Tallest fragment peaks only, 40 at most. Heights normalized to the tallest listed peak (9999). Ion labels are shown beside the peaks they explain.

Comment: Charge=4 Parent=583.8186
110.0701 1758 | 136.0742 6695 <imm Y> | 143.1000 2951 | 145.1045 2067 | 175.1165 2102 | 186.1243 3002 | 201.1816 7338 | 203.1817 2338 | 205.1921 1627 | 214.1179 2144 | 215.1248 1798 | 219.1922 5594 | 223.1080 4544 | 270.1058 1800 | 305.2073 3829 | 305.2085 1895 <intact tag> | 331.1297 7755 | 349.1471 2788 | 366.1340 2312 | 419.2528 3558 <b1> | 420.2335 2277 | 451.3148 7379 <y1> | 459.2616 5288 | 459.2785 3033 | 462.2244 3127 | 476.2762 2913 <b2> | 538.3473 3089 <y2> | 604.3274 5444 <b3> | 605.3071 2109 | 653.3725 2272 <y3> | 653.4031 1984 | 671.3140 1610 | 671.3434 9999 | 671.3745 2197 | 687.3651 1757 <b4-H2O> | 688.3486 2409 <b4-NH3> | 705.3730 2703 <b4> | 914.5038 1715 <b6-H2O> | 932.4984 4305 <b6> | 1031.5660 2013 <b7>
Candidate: [iTRAQ8plex]-NGQTLNVLVSYDAN[Deamidated]SK[iTRAQ8plex], probability 95%
Modifications: an iTRAQ 8-plex tag on the N-terminus, deamidation on N14 and an iTRAQ 8-plex tag on K16 | Chemical formula: C87[13C]14H166N26[15N]2O34 | Calculated monoisotopic mass: 2331.2532 Da | Error: -3.4 ppm | Share of listed intensity explained: 36% | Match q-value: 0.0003 | Measured neutral mass: 2331.245 Da | Order taken from the database: L5-N6, L8-A13

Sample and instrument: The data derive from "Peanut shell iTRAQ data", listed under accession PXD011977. Source species: Arachis hypogaea. Experimental condition: run type: fraction series; material: shell; extract: high-pH reversed-phase peptide fraction; itraq channels: mixed treatment conditions. The digesting enzyme was trypsin. Instrument: TripleTOF 5600.